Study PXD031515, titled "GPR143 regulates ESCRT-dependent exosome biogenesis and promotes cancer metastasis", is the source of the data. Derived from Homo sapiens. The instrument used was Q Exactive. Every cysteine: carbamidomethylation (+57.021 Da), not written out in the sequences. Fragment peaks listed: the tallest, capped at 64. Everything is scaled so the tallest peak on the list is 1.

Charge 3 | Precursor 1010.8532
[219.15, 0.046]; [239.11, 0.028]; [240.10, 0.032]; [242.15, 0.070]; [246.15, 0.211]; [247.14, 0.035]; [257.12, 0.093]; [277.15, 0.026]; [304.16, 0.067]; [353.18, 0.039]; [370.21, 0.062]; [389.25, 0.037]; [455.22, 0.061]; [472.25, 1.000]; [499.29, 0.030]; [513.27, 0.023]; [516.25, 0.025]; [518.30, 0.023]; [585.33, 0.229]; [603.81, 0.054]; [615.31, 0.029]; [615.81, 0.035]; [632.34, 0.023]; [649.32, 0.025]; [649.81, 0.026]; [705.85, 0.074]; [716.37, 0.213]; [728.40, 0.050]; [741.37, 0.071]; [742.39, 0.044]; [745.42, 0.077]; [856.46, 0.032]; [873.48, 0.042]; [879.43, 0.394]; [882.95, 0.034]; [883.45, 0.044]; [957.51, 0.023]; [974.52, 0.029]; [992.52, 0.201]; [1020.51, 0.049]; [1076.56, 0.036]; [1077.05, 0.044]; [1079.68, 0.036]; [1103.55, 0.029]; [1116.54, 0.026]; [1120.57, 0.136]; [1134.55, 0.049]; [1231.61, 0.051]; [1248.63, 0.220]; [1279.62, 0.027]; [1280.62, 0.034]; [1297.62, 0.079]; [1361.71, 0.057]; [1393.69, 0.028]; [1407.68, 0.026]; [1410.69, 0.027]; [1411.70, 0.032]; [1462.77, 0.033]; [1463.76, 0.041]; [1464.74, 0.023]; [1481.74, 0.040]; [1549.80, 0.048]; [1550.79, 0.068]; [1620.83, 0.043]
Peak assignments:
* 219.15 = a2
* 242.15 = IQ internal
* 246.15 = y2
* 247.14 = b2
* 257.12 = QQ internal
* 277.15 = YL internal
* 304.16 = b3
* 370.21 = IQQ internal
* 455.22 = y4-NH3
* 472.25 = y4
* 518.30 = b5
* 585.33 = y5
* 615.31 = b6-NH3
* 615.81 = y10-H2O++
* 632.34 = b6
* 716.37 = y6
* 728.40 = b7-NH3
* 745.42 = b7
* 856.46 = b9-NH3
* 873.48 = b9
* 879.43 = y7
* 974.52 = b10
* 992.52 = y8
* 1103.55 = y9-NH3
* 1116.54 = b11-H2O
* 1120.57 = y9
* 1134.55 = b11
* 1231.61 = y10-NH3
* 1248.63 = y10
* 1297.62 = b12
* 1361.71 = y11
* 1410.69 = b13
* 1411.70 = b13 isotope
* 1462.77 = y12
* 1463.76 = y12 isotope
* 1464.74 = y12 2nd isotope
* 1481.74 = b14
* 1549.80 = y13
* 1550.79 = y13 isotope
* 1620.83 = y14
Top candidate: FVGLTNLGATCYLASTIQQLYMIPEAR (99%)
PTMs: only the fixed ones
Theoretical neutral mass: 3029.5355 Da
Precursor mass error: +0.8 ppm
Matched intensity: 82%
Backbone bonds with an ion: 21 of 26
Protein: Ubiquitin carboxyl-terminal hydrolase 34 (USP34, Q70CQ2)
Taxon: Homo sapiens
Observed mass: 3029.538 Da